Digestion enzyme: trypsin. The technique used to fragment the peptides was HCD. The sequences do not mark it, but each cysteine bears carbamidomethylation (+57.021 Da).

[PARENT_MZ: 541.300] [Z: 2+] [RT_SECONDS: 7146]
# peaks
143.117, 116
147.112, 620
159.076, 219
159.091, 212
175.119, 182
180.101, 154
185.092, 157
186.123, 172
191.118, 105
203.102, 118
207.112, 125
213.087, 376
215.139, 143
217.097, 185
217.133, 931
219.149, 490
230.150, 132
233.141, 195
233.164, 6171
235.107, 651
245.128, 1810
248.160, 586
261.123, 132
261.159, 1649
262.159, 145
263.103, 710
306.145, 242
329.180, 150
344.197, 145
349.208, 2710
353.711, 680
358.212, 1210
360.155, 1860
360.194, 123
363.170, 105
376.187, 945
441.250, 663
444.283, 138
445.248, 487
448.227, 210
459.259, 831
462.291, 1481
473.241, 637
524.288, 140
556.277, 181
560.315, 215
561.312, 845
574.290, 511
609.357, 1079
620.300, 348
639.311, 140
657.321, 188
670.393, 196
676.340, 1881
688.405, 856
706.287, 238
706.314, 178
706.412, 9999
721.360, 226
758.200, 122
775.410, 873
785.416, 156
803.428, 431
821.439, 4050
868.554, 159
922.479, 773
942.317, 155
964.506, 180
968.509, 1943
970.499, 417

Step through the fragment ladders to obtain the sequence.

With a charge of 2+, the precursor at m/z 541.300 amounts to 1080.585 Da as a neutral molecule.

The y series is read from the C-terminus and starts from water plus a proton (19.018):
y1 147.112: +128.094 = K
y2 248.160: +101.048 = T
y3 349.208: +101.048 = T
y4 462.291: +113.083 = L/I
y5 609.357: +147.066 = F
y6 706.412: +97.055 = P
y7 821.439: +115.027 = D
y8 968.509: +147.070 = F
Taking the last y ion from MH+ leaves 113.08 = L/I

With a proton (1.007) as the starting point, the b ladder from the N-terminus reads:
b2 261.159: +260.152 = maybe F + L/I; order not shown
b3 376.187: +115.028 = D
b4 473.241: +97.054 = P

The matched peptide is IFDPFLTTK, calculated mass 1080.586 Da. These steps cannot tell L from I.

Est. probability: 99%
Peak assignments:
147.112 → y1+
185.092 → internal DP-CO
203.102 → internal TT
213.087 → internal DP
215.139 → internal LT
217.133 → internal PF-CO
230.150 → y2-H2O+
233.164 → a2+
235.107 → internal FD-CO
245.128 → internal PF
248.160 → y2+
261.159 → b2+
263.103 → internal FD
349.208 → y3+
353.711 → y6++
358.212 → internal PFL
360.155 → internal FDP
376.187 → b3+
444.283 → y4-H2O+
445.248 → a4+
459.259 → internal PFLT
462.291 → y4+
473.241 → b4+
609.357 → y5+
688.405 → y6-H2O+
706.412 → y6+
803.428 → y7-H2O+
821.439 → y7+
968.509 → y8+